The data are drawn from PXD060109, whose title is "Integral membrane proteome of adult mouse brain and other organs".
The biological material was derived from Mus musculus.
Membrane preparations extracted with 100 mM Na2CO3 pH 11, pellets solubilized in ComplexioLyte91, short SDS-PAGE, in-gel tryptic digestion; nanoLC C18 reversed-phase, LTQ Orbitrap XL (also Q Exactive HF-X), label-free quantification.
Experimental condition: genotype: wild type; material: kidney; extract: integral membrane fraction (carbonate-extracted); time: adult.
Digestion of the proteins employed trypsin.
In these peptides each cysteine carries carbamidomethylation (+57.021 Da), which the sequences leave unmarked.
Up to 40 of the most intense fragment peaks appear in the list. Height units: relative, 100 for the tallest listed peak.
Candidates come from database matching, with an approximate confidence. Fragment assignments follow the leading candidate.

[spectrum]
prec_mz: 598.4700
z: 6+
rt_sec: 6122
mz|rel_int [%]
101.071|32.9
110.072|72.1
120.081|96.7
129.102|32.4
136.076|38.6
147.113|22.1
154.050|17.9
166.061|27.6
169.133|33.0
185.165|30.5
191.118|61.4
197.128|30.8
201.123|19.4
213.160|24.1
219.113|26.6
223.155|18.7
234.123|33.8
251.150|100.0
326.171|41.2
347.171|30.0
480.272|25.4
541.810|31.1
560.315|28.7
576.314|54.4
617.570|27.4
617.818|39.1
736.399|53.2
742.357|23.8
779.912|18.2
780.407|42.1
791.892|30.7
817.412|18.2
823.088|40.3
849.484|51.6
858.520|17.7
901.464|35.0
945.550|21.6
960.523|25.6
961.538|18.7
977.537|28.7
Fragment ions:
m/z 560.315: y5
m/z 858.520: y8 +GKI
m/z 945.550: y9 +S
m/z 541.810: y10++ +H
m/z 780.407: y14++
m/z 901.464: y16++ +EL
m/z 823.088: y22+++
m/z 251.150: b2 +LH
m/z 576.314: b5 +PVE
m/z 223.155: a2
m/z 326.171: internal PVE
m/z 110.072: immonium H
m/z 120.081: immonium F
ID: LHPVEVGGTDNPAFNHVELNFTDHSGKINGTRL - fairly confident, 90%
Error: +0.1 ppm; Matched intensity: 42%; Bonds covered: 9 of 32; Protein's organism: Mus musculus; Observed mass: 3584.776 Da
Likely interfering peptide: AFQINTFNLK (2+), giving y1 147.113, b2 219.113, b3 347.171, y6 736.399, y7 849.484, y8 977.537